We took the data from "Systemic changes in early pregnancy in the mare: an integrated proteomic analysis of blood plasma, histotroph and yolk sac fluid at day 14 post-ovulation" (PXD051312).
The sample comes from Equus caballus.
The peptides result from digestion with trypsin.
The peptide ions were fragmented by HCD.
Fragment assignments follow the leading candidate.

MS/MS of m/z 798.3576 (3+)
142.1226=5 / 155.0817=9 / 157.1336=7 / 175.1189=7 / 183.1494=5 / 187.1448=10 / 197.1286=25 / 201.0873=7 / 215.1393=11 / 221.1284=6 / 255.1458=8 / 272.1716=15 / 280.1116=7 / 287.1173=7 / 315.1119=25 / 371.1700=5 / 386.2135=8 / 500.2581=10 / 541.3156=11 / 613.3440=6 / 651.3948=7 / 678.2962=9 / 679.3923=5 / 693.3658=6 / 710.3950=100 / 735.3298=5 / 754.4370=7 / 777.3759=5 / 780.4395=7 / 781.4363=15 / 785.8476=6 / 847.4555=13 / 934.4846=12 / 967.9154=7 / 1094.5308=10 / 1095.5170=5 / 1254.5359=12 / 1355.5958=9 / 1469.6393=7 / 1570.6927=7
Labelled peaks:
175.1189,y1+
272.1716,y2+
386.2135,y3+
500.2581,y4+
613.3440,y5+
710.3950,y6+
847.4555,y7+
934.4846,y8+
1254.5359,y10+
1355.5958,y11+
678.2962,y11++
1469.6393,y12+
735.3298,y12++
1570.6927,y13+
785.8476,y13++
967.9154,y16++
215.1393,b2+
255.1458,y2-NH3+
693.3658,y6-NH3+
197.1286,b2-H2O+
187.1448,a2+
155.0817,int(PG)
315.1119,int(PGC[Carbamidomethyl])
Ranked matches:
1. ITFPGC[Carbamidomethyl]FTNTC[Carbamidomethyl]C[Carbamidomethyl]SHPLNNPR, 99%
Monoisotopic mass: 2392.0511 Da
Mass error: -0.1 ppm
Share of listed intensity explained: 73%
Precursor neutral mass: 2392.051 Da
Order not fixed by the main ion series: I1-T2, F3-P4, G5-F7